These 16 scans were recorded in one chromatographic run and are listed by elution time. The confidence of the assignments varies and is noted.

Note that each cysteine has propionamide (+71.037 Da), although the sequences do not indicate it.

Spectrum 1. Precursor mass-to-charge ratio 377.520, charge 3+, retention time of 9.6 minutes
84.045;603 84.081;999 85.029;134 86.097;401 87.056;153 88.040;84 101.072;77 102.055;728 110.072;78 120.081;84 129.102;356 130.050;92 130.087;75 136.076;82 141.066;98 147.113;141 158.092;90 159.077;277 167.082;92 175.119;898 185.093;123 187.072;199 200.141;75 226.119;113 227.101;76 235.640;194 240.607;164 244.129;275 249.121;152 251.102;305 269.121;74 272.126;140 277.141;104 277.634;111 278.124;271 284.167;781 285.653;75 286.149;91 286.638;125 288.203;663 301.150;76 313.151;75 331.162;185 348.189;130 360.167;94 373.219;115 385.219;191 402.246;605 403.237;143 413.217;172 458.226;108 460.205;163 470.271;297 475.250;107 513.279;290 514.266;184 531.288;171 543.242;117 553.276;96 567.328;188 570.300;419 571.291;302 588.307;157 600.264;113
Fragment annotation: 84.045: imm E-18, 84.081: imm K-17, 86.097: imm L/I, 87.056: imm N, 88.040: imm D, 102.055: imm E, 141.066: internal T(-h2o)G, 158.092: y1-17, 159.077: internal GE-28, 175.119: y1, 187.072: internal GE, 226.119: b2-18, 227.101: b2-17, 244.129: b2, 272.126: b5^2+, 285.653: y5-18^2+, 286.149: y5-17^2+, 288.203: y2, 313.151: b3-18, 331.162: b3, 385.219: y3-17, 402.246: y3, 460.205: b4, 513.279: y4-18, 514.266: y4-17, 531.288: y4, 543.242: b5, 570.300: y5-18, 571.291: y5-17, 588.307: y5, 600.264: b6
First choice: KDSET(-h2o)GENIR [0.40]; or KDSETGE(-h2o)NIR [0.30]; or other [0.30]

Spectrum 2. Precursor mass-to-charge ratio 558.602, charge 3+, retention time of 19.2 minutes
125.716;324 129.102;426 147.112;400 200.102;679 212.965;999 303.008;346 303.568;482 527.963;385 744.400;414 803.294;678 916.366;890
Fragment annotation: 129.102: b2^2+, 147.112: y1
First choice: KKTEADM(ox)EEYVWK isolated at M+1 [0.45]; or other [0.55]

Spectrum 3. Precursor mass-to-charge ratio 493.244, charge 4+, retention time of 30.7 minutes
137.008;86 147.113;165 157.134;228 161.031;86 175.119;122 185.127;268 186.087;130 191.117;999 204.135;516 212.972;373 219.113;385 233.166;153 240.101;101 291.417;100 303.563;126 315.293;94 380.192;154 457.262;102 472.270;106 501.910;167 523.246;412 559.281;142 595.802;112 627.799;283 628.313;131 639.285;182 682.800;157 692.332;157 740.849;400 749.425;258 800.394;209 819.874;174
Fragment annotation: 147.113: y1, 157.134: internal LA-28, 185.127: internal LA, 191.117: a2, 204.135: y2, 219.113: b2, 523.246: y14^3+, 559.281: y10^2+, 595.802: y11-64^2+, 627.799: y11^2+, 692.332: y12^2+, 740.849: y13^2+, 819.874: y15^2+
First choice: AFLASPEHM(ox)NRPINGN(deam)GK [0.75]; or AFLASPEHM(ox)NRPIN(deam)GNGK [0.15]; or AFLASPEHM(ox)N(deam)RPINGNGK [0.05]
Protein match: Glutathione S-transferase P (GSTP1, P28801)

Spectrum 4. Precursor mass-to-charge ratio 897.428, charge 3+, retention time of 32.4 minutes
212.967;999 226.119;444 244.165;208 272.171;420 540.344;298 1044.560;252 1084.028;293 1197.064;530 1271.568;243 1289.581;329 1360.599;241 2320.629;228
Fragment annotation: 226.119: b3, 244.165: y2, 540.344: y5, 1084.028: y22^2+, 1197.064: y24^2+, 1360.599: b15
First choice: AGPAPEPDPEAAGAEQGTDSTEAPAKPK isolated at M+1 [0.60]; or other [0.40]

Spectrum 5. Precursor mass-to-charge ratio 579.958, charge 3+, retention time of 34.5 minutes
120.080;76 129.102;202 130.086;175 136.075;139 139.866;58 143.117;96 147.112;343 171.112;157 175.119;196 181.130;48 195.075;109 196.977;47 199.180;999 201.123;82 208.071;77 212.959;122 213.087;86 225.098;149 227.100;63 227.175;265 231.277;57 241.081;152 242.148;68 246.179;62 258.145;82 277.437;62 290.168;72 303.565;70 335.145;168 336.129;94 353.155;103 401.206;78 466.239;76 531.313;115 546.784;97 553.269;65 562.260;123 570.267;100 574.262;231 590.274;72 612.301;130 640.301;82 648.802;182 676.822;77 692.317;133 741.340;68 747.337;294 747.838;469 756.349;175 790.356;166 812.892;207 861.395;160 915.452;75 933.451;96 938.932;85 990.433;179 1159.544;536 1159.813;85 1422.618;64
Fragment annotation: 129.102: y1-18, 130.086: y1-17, 147.112: y1, 199.180: a2, 225.098: internal SH, 227.100: internal PE, 227.175: b2, 242.148: internal IQ, 290.168: y2, 335.145: internal QSH-18, 353.155: internal QSH, 401.206: y3-17, 466.239: internal IQSH, 531.313: y4, 648.802: y11^2+, 692.317: y12^2+, 747.337: y13-18^2+, 747.838: y13-17^2+, 756.349: y13^2+, 812.892: y14^2+, 933.451: y8, 1159.544: y10
First choice: LIQSHPESAEDLQE(me)K [0.85]; or other [0.15]
Cleavages seen: 9 of 14
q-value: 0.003
Protein match: Spectrin alpha chain, non-erythrocytic 1 (SPTAN1, A0A3Q1N827)
Stretches of unproven order: P6-E7, S8-D11, L12-Q13

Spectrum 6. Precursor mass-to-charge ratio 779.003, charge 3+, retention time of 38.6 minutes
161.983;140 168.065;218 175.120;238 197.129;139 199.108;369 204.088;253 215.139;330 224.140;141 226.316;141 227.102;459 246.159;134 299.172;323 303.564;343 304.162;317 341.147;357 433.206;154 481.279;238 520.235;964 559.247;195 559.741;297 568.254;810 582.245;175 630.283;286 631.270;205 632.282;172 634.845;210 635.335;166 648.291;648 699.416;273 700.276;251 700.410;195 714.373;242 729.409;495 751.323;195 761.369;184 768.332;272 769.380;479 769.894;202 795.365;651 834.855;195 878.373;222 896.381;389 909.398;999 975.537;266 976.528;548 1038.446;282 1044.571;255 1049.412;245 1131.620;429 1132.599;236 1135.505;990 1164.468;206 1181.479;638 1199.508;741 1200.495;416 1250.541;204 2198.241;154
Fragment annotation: 175.120: y1, 199.108: internal PE-28, 215.139: a2, 227.102: internal PE, 304.162: y2, 341.147: internal PEN, 433.206: y3, 520.235: y4, 559.247: y9-18^2+, 559.741: y9-17^2+, 568.254: y9^2+, 630.283: y5-18, 631.270: y5-17, 648.291: y5, 768.332: b6, 795.365: y6, 834.855: b14-18^2+, 878.373: b7-18, 896.381: b7, 909.398: y7, 1038.446: y8, 1135.505: y9, 1181.479: b10-18, 1199.508: b10, 1250.541: y10
First choice: ELEQHMQTSDPENFQSEER isolated at M+1 [0.99]
Cleavages seen: 12 of 18
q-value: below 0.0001
Stretches of unproven order: E1-M6, T8-S9

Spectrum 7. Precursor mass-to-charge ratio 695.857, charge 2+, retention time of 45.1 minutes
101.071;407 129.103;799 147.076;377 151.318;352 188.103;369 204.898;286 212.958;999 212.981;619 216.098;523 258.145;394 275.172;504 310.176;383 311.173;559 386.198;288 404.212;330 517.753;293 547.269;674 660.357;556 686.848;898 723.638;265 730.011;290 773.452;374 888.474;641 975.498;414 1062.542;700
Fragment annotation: 101.071: a1, 129.103: y1-18, 188.103: a2, 216.098: b2, 258.145: y2-17, 275.172: y2, 311.173: b3-18, 386.198: y3-18, 404.212: y3, 547.269: y4, 660.357: y5, 686.848: parent-18^2+, 773.452: y6, 888.474: y7, 975.498: y8, 1062.542: y9
First choice: QSLSSDIIE(me)EQK [0.90]
Cleavages seen: 9 of 11
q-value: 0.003
Protein match: Ribosyldihydronicotinamide dehydrogenase [quinone] (NQO2, Q3SZT2)
Stretches of unproven order: Q1-S2, Q11-K12

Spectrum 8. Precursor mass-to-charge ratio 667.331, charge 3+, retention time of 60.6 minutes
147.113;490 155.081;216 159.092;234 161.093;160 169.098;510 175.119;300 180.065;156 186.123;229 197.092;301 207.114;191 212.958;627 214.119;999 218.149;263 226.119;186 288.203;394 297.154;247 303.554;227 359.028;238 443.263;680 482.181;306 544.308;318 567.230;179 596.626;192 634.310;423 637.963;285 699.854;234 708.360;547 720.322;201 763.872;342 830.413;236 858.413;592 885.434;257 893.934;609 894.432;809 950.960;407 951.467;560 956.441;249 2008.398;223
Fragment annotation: 147.113: y1, 155.081: internal PG, 186.123: a2, 197.092: b2-17, 214.119: b2, 218.149: y2, 226.119: internal QP, 297.154: internal PQA, 443.263: y4, 544.308: y5, 634.310: y19^3+, 699.854: y14-17^2+, 708.360: y14^2+, 763.872: y15-17^2+, 858.413: y17^2+, 885.434: y18-17^2+, 893.934: y18^2+, 894.432: y18^2+ iso1, 950.960: y19^2+, 951.467: y19^2+ iso1
First choice: VNAGDQPGADLGPLITPQAK with a calcium ion in place of two protons (+37.947 Da); the site is not settled [0.40]; or other [0.60]

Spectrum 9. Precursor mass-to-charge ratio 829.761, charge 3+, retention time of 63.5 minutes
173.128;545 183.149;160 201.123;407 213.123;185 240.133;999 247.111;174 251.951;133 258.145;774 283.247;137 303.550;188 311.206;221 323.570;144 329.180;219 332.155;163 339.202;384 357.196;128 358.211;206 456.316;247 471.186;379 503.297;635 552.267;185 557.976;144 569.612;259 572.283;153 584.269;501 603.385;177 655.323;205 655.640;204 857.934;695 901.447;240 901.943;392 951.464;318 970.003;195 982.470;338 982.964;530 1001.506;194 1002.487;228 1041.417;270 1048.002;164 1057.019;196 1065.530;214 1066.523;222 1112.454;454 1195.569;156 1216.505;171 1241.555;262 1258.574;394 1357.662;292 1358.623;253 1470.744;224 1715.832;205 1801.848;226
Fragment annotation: 240.133: b3-18, 258.145: b3, 329.180: internal TVQ, 339.202: b4-18, 357.196: internal PMK, 358.211: internal PFL, 503.297: y4, 857.934: y14^2+, 901.447: y15^2+, 901.943: y15^2+ iso1, 1001.506: y17^2+, 1057.019: y18-17^2+, 1065.530: y18^2+, 1241.555: y10-17, 1258.574: y10, 1357.662: y11, 1470.744: y12
First choice: GVTVQTVSPFLVETNM(ox)TYPMKK isolated at M+1 [0.90]
Cleavages seen: 9 of 21
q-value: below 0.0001
Stretches of unproven order: G1-T3, T6-V7, P9-F10, E13-Y18, P19-K22

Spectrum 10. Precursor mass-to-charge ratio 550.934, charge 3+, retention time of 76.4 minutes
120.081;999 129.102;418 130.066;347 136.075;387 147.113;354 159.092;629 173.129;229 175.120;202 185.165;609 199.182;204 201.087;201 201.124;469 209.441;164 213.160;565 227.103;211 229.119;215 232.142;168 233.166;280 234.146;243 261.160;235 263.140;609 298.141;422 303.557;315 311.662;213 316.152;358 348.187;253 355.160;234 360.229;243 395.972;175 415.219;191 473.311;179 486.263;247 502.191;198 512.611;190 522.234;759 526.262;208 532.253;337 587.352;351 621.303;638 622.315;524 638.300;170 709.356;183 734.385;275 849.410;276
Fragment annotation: 129.102: y1-18, 147.113: y1, 159.092: imm W, 234.146: y2, 298.141: b3-18, 316.152: b3, 348.187: y3, 415.219: b4, 486.263: b5, 502.191: internal AEWD, 522.234: y4, 621.303: y5, 734.385: y6, 849.410: y7
First choice: DSIVAEWDLVCNSK isolated at M+1 [0.99]
Cleavages seen: 10 of 13
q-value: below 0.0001
Stretches of unproven order: D1-I3, E6-W7

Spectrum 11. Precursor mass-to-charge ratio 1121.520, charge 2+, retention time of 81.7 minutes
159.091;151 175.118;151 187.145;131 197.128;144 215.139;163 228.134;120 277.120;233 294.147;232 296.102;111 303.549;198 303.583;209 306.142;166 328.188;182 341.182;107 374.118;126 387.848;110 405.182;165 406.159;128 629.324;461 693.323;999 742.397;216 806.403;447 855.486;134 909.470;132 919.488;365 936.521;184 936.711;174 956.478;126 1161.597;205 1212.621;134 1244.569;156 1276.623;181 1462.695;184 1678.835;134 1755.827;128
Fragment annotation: 159.091: imm W, 277.120: y2-17, 294.147: y2, 306.142: b3, 374.118: internal EED, 405.182: y3-18, 406.159: y3-17, 629.324: y6-64, 693.323: y6, 806.403: y7, 855.486: y8-64, 919.488: y8, 1161.597: y10, 1276.623: y11, 1462.695: y12
First choice: SAFEEDTWDELLIGNVEM(ox)K [0.90]
Cleavages seen: 8 of 18
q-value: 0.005
Protein match: Mitochondrial amidoxime reducing component 2 (MTARC2, Q1LZH1)
Specificity: one end was not made by the enzyme
Stretches of unproven order: S1-F3, E4-T7, E10-L11, G14-E17, M18-K19

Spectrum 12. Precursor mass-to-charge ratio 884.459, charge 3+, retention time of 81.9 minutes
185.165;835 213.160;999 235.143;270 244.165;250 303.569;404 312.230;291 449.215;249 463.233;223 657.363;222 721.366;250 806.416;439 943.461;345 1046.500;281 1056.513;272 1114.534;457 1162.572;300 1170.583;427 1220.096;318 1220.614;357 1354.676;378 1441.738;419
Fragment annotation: 185.165: a2, 213.160: b2, 312.230: b3, 657.363: y5, 721.366: y12^2+, 806.416: y14^2+, 1056.513: y18^2+, 1170.583: y20^2+, 1220.096: y21^2+, 1354.676: y11, 1441.738: y12
First choice: LVVLDEELEGISPDELKDELPE(me)R [0.20]; or LVVLDEELEGISPDELKDE(me)LPER [0.15]; or other [0.65]

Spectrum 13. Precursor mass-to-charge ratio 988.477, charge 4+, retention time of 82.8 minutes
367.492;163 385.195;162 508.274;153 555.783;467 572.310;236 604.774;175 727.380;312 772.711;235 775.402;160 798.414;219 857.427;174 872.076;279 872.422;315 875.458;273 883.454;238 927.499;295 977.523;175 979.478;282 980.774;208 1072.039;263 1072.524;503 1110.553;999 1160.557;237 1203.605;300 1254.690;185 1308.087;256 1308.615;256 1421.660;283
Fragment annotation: 555.783: y9^2+, 727.380: y5, 798.414: y6, 927.499: b8, 1110.553: y9, 1254.690: b11
First choice: LPFLAEQQLVDCAQNFNNHGCQGGLPSQAFEYIR isolated at M+1 [0.50]; or other [0.50]

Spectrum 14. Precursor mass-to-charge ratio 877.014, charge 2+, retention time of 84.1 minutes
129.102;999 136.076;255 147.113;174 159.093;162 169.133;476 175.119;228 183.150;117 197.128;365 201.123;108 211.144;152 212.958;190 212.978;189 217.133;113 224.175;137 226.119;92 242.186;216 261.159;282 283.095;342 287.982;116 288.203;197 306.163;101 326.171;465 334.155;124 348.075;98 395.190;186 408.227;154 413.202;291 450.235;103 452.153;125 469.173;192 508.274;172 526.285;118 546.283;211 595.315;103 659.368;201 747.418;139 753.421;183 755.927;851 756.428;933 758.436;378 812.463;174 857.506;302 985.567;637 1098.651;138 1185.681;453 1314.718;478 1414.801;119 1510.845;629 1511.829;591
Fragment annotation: 175.119: y1, 224.175: b2-18, 242.186: b2, 288.203: y2, 326.171: internal PVE, 413.202: internal PVES, 526.285: internal PVESI, 546.283: y4, 659.368: y5, 747.418: y13-17^2+, 755.927: y13^2+, 756.428: y13^2+ iso1, 758.436: y6, 812.463: y14^2+, 857.506: y7, 985.567: y8, 1098.651: y9, 1185.681: y10, 1314.718: y11, 1510.845: y13
First choice: KLPVESIQVVLEELR isolated at M+1 [0.99]
Cleavages seen: 12 of 14
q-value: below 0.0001
Protein match: Vacuolar protein-sorting-associated protein 25 (VPS25, Q5E9A6)
Stretches of unproven order: P3-V4

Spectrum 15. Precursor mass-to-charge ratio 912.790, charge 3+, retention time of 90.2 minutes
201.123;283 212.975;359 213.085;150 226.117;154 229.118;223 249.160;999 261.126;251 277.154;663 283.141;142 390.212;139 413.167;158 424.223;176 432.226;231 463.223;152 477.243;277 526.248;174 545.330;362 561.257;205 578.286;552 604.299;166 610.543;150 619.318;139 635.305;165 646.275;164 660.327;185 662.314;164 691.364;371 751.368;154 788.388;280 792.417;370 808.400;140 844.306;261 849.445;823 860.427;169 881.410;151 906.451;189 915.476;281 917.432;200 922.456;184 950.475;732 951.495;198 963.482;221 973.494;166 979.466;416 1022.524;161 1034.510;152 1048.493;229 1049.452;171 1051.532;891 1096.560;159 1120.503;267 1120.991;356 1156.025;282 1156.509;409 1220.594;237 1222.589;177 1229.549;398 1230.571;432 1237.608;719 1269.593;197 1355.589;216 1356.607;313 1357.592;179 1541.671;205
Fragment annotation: 390.212: y3, 463.223: b4, 477.243: y4, 561.257: y5-17, 578.286: y5, 619.318: y11^2+, 691.364: y6, 792.417: y7, 849.445: y8, 906.451: parent-18^3+, 950.475: y9, 1034.510: y10-17, 1051.532: y10, 1220.594: y11-17, 1222.589: b11, 1237.608: y11
First choice: FSLDDLLTGIM(ox)LYWTTGTITSSQR isolated at M+1 [0.90]
Cleavages seen: 11 of 23
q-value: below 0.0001
Protein match: Epoxide hydrolase 1 (EPHX1, A0A3Q1M9R4)
Stretches of unproven order: F1-D4, D5-M11, L12-Y13, S22-R24

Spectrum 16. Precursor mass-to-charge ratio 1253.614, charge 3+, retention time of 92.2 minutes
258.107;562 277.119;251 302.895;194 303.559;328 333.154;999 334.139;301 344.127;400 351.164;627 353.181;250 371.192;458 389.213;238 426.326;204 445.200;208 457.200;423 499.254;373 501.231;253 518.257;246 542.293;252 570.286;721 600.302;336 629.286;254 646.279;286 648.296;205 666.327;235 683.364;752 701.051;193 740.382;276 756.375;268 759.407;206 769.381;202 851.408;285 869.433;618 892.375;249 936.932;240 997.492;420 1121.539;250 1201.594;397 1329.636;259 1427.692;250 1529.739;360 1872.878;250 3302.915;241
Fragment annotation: 333.154: y3-18, 334.139: y3-17, 351.164: y3, 353.181: internal QEL-18, 371.192: internal QEL, 389.213: internal FLQ, 457.200: b4, 518.257: internal LQEF, 542.293: a5, 570.286: b5, 683.364: b6, 740.382: b7, 851.408: b8-18, 869.433: b8, 997.492: b9, 1201.594: b11, 1329.636: b12, 1529.739: b14, 1872.878: b17-18
First choice: AQQELLGEQGFQSLMETVDTEIVTQLQEFLQGF isolated at M+2 [0.65]; or AQQELLGEQGFQSLMETVDTEIVTQLQ(deam)EFLQGF isolated at M+1 [0.10]; or AQQELLGEQGFQSLMETVDTEIVTQ(deam)LQEFLQGF isolated at M+1 [0.10]
Protein match: Importin-11 (IPO11, E1BEW3)

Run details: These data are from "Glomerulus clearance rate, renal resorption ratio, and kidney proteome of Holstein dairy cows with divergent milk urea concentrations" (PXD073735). Organism(s): Bos taurus. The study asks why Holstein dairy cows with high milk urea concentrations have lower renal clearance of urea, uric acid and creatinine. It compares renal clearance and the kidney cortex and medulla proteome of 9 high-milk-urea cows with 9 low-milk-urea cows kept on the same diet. Proteins were digested with trypsin. The measurements were made on Q Exactive HF.